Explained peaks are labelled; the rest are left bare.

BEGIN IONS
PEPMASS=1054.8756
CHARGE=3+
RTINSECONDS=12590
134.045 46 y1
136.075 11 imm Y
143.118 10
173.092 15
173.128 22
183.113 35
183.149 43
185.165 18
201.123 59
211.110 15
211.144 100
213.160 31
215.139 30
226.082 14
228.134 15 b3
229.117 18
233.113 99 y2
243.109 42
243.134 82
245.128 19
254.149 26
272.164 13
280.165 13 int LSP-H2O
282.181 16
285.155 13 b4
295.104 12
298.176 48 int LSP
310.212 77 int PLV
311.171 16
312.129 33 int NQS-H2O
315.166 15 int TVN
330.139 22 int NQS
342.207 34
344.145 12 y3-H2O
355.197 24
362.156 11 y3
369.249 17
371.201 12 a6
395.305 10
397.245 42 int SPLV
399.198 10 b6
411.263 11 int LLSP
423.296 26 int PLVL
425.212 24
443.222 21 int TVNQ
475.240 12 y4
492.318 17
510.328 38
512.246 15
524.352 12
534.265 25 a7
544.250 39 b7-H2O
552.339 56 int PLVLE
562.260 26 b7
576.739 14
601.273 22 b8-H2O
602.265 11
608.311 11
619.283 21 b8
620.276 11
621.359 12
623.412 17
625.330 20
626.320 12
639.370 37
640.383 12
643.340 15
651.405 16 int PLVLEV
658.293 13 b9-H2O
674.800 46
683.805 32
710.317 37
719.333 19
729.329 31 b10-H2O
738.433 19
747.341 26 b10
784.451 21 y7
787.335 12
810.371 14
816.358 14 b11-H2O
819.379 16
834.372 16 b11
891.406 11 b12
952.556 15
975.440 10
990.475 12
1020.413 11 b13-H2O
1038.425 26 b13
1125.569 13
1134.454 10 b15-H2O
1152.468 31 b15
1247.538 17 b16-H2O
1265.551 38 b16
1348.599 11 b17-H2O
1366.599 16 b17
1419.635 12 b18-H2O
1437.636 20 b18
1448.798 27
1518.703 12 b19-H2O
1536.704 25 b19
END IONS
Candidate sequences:
  GGLGGGYGGASGM(+15.99)GGITAVTVNQSLLSPLVLEVD (99%)
Modifications: oxidation on M13
Molecular formula: C136H224N36O48S
Theoretical neutral mass: 3161.5914 Da
Precursor mass error: +4.3 ppm
Explained intensity: 47%
Protein match: Keratin, type II cytoskeletal 8 (KRT8, P05787)
Location: 48-81
Measured neutral mass: 3161.605 Da
Order not shown by the fragments: G1-L3, G9-A10, T20-S27, P28-V30

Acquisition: Species: Homo sapiens. Sample conditions: material: breast tumour tissue (FFPE) spiked with super-SILAC mix. Which fragmentation method? HCD.